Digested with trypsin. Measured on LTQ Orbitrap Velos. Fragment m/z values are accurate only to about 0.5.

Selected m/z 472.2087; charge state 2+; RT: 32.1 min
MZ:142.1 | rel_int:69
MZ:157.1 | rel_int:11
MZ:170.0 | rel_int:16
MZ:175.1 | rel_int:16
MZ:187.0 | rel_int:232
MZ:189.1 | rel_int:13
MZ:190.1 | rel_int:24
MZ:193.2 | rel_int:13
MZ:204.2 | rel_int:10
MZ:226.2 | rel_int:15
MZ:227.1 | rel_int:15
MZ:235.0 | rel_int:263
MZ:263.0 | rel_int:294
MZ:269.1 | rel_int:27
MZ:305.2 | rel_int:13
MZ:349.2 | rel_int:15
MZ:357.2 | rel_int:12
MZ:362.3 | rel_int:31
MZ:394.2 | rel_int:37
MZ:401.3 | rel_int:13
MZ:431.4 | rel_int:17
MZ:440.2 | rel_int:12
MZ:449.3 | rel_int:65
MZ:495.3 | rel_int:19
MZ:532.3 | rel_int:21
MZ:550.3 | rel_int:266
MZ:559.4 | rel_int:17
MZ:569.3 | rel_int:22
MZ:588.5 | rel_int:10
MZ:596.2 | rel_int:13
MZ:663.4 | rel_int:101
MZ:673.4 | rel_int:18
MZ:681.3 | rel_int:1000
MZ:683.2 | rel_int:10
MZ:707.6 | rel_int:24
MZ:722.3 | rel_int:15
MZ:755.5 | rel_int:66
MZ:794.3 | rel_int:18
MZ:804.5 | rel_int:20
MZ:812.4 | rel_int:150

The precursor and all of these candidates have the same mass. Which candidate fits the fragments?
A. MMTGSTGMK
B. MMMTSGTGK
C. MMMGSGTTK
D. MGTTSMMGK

Select B (MMMTSGTGK). Totals of matched b and y ions: 3 for A, 10 for B, 6 for C and 4 for D.

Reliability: confident
Fragment annotation: y2-NH3 (187.0); a2 (235.0); b2 (263.0); y4 (362.3); b3 (394.2); y5 (449.3); y6-H2O (532.3); y6 (550.3); y7-H2O (663.4); y7 (681.3); y8 (812.4)